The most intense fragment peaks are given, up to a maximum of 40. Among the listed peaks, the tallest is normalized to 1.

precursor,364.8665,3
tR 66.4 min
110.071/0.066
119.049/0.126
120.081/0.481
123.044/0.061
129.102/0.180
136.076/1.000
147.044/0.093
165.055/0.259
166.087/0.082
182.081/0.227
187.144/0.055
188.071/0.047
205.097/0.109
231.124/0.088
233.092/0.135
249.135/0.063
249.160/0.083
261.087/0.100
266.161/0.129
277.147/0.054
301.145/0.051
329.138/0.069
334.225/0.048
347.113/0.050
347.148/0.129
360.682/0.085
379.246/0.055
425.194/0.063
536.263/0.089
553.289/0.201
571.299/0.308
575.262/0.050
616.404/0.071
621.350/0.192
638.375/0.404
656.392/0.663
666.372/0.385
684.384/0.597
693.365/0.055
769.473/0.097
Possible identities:
#1 KHFGTILNY [firm]
Theoretical neutral mass: 1091.5764 Da
Explained intensity: 60%
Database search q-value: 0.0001
Residues whose order the peaks leave open: K1-H2, F3-T5, L7-N8
Interpreted peaks:
m/z 110.07: Imm-H
m/z 120.08: Imm-F
m/z 136.08: Imm-Y
m/z 182.08: y1
m/z 205.10: int FG
m/z 249.14: b2-NH3
m/z 266.16: b2
m/z 277.15: b5-H2O 2+
m/z 553.29: b5-H2O
m/z 571.30: b5
m/z 656.39: a6
m/z 666.37: b6-H2O
m/z 684.38: b6

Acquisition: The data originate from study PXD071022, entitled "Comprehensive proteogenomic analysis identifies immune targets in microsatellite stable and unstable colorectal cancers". Organism of origin: Homo sapiens. Recorded for this sample: material: primary tumor tissue (colon); clinical group: colorectal adenocarcinoma; extract: HLA class I peptides (W6/32 immunoprecipitation). The spectra come from peptides that were not subjected to protease digestion. Instrument of acquisition: Orbitrap Ascend.